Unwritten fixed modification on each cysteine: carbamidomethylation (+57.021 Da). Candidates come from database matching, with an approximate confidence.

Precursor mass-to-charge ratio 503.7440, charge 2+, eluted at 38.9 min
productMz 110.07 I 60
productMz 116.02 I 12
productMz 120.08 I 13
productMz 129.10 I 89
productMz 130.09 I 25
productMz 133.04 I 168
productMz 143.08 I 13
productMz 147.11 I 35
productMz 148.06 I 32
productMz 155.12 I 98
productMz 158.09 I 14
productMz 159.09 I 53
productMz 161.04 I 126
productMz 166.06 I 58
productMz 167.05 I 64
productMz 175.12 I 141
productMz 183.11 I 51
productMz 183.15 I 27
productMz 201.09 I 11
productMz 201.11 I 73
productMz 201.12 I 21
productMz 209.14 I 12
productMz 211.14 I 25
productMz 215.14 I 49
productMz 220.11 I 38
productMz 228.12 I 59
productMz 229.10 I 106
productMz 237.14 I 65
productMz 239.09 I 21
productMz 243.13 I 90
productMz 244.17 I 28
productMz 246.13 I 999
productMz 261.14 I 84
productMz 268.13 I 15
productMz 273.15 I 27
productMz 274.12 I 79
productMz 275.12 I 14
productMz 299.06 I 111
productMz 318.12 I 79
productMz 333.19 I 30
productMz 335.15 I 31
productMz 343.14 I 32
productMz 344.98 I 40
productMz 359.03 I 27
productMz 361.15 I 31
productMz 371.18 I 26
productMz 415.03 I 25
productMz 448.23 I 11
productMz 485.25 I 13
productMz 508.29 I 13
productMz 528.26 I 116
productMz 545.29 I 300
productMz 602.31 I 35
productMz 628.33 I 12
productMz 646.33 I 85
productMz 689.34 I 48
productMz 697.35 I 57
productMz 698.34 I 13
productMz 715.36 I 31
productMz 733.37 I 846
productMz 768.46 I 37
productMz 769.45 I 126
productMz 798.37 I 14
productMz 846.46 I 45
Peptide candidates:
- CISTPICR 0.99
Modified residues: only the fixed ones
Theoretical neutral mass: 1005.4736 Da
Precursor error: -0.1 ppm
Backbone bonds with an ion: 7 of 7
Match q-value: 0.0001
Source protein: PLAT domain-containing protein (LOC101263984, A0A3Q7FNP2)
Location: 107-114
Fragment assignments:
mz,ion
133.04,a1
158.09,y1-NH3
175.12,y1
183.11,int. IS-H2O
183.15,int. PI-CO
201.12,int. IS
211.14,int. PI
246.13,a2
273.15,y4 2+
274.12,b2
318.12,y2-NH3
335.15,y2
343.14,b3-H2O
361.15,b3
371.18,int. PIC
448.23,y3
528.26,y4-NH3
545.29,y4
628.33,y5-H2O
646.33,y5
715.36,y6-H2O
733.37,y6
846.46,y7

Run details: The material is from Solanum lycopersicum. Sample details: strain: Micro-Tom; material: stamens from 10 mm floral buds. Enzyme: trypsin. The data come from Q Exactive.